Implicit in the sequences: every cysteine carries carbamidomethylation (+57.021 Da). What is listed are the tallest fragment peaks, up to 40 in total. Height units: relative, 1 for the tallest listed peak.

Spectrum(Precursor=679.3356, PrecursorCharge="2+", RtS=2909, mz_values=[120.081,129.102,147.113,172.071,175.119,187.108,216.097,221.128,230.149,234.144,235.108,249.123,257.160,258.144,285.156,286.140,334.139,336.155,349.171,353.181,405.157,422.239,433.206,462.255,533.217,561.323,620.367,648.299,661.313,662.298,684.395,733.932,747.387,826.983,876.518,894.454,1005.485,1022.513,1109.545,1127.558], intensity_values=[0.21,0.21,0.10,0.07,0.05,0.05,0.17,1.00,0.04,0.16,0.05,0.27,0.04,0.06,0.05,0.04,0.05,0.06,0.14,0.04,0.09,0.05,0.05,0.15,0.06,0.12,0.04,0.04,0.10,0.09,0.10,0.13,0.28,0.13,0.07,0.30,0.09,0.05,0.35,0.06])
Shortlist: {"TFSQFGEVIDSK": "99%"}
Modified residues: none; Monoisotopic mass: 1356.6561 Da; Explained intensity: 74%; Cleavages seen: 9 of 11; Order taken from the database: T1-F2, G6-E7
Fragment assignments:
| m/z | ion |
|---|---|
| 147.113 | y1 +K |
| 234.144 | y2 +S |
| 349.171 | y3 +D |
| 462.255 | y4 +I |
| 561.323 | y5 +V |
| 747.387 | y7 +GE |
| 894.454 | y8 +F |
| 1022.513 | y9 +Q |
| 1109.545 | y10 +S |
| 249.123 | b2 +TF |
| 336.155 | b3 +S |
| 129.102 | y1-H2O |
| 1005.485 | y9-NH3 |
| 221.128 | a2 |
| 216.097 | int(SQ) |
| 235.108 | int(FS) |
| 286.140 | int(GEV) |
| 334.139 | int(FGE) |
| 433.206 | int(FGEV) |
| 120.081 | imm. F |

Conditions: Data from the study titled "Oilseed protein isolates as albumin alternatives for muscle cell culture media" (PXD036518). Experimental condition: organism: Brassica napus; material: rapeseed protein isolate; extract: alkaline extraction, acid precipitation, soluble at pH 7.2, ultrafiltration 3 kDa. Proteolysis: trypsin. Spectra from Orbitrap Exploris 480, fragmentation method HCD.